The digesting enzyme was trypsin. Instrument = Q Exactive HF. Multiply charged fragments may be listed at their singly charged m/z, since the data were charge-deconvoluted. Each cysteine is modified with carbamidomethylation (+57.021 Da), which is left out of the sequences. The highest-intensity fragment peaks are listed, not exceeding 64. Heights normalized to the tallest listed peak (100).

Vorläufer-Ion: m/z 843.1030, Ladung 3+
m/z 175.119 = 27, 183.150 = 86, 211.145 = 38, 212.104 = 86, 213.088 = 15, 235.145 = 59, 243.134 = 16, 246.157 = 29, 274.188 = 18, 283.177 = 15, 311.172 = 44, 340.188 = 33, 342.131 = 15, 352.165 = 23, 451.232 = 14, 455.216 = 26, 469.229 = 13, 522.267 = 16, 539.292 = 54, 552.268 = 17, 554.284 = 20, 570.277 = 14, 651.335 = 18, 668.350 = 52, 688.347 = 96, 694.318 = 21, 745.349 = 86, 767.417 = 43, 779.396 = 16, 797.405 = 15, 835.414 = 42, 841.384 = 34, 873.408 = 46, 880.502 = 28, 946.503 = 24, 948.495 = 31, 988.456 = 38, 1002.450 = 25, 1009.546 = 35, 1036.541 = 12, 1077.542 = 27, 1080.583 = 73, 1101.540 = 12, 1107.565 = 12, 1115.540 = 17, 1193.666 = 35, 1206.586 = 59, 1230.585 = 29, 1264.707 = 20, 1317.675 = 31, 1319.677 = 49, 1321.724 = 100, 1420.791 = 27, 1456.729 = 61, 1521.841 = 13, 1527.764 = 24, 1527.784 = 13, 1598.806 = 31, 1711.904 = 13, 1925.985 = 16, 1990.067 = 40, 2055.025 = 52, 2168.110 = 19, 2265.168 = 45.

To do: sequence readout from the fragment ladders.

At charge 3+, a precursor m/z of 843.1030 gives a neutral mass of 2526.287 Da.

The y series goes from the C-terminus, and its starting value is water plus a proton (19.018):
y1 175.119: +156.101 = R
y2 274.188: +99.069 = V
y? 688.347: +414.159 = unidentified residues
y? 835.414: +147.067 = F
y? 948.495: +113.081 = L/I
y? 1077.542: +129.047 = E
y? 1206.586: +129.044 = E
y? 1319.677: +113.091 = L/I
y? 1456.729: +137.052 = H
y? 1527.764: +71.035 = A
y? 1598.806: +71.042 = A
y? 1711.904: +113.098 = L/I
y? 1925.985: +214.081 = a gap consistent with D + V
y? 2055.025: +129.040 = E
y? 2168.110: +113.085 = L/I
y? 2265.168: +97.058 = P
MH+ - last y ion: 262.13 = a gap consistent with V + Y

These singly charged ions give only part of the sequence: [gap 262.13]PLE[gap 214.081]LAAHLEELF[gap 414.159]VR. L is written for L/I.

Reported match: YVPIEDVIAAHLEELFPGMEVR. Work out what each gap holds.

262.13 Da is YV, whose residues add up to 262.132.
214.081 Da is DV, whose residues add up to 214.095.
414.159 Da is PGME, whose residues add up to 414.157.
Calculated mass 2526.283 Da; observed 2526.287 Da.

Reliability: firm
Ions assigned:
y1 175.119
y2 274.188
y6 688.347
y7 835.414
y8 948.495
y9 1077.542
y10 1206.586
y11 1319.677
y12 1456.729
y13 1527.764
y14 1598.806
y15 1711.904
y17 1925.985
y18 2055.025
y19 2168.110
y20 2265.168
b12 1321.724
y11-H2O²⁺ 651.335
a2 235.145
internal-PIE 340.188
internal-AHLE 451.232
internal-PIED 455.216
internal-PIEDV 554.284